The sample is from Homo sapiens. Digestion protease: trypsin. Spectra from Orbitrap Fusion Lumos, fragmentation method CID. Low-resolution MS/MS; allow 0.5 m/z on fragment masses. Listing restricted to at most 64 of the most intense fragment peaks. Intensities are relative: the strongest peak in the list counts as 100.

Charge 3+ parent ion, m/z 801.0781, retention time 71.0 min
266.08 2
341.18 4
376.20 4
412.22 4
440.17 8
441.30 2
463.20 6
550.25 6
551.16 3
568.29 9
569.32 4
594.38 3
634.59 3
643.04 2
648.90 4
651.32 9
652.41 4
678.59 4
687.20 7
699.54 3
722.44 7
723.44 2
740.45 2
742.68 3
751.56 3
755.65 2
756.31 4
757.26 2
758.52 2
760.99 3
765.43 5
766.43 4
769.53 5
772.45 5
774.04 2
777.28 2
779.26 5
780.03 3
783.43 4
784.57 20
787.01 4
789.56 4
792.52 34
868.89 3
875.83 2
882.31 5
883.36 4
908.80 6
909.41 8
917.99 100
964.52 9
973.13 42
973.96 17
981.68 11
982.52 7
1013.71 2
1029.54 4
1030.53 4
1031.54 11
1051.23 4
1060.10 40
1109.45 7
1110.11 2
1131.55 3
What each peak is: b3-H2O (266.08), b4 (341.18), y1 (376.20), b5 (440.17), b5 13C (441.30), y2 (463.20), b6-H2O (550.25), b6 (568.29), b6 13C (569.32), y3 (594.38), y4 (651.32), y4 13C (652.41), y5 (722.44), y5 13C (723.44), y13²⁺ (868.89), b16²⁺ (875.83), y6 (882.31), y15²⁺ (981.68), y7 (1029.54), y7 13C (1030.53)
Candidates:
- SPVGVQPILNEHTFC[Carbamidomethyl]AGMSK[TMT6plex]	99%
Mods: carbamidomethylation on C15 and a TMT 6/10/11-plex tag on K20; Chemical formula: C102[13C]4H170N27[15N]O31S2; Calculated mass: 2400.2133 Da; Cleavages seen: 11 of 19; Source protein: Haptoglobin (HP, P00738); Location: 326-345; Protein's organism: Homo sapiens; Observed mass: 2400.212 Da